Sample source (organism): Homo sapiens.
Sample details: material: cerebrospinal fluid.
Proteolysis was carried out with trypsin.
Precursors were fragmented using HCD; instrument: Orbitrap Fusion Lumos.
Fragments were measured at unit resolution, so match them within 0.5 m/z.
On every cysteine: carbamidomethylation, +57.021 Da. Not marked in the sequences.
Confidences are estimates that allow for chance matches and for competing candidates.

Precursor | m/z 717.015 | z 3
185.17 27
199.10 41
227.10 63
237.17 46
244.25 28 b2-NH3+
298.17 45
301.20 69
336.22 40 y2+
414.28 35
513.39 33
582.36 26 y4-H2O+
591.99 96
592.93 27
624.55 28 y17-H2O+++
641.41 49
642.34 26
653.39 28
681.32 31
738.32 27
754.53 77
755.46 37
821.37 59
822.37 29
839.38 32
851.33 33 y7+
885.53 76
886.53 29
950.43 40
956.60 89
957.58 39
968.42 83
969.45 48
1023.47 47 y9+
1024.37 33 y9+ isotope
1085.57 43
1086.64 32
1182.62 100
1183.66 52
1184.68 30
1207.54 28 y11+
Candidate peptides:
- IFFHLNAVALGDGGHYTCR(cit): 35%
Neutral mass: 2148.023 Da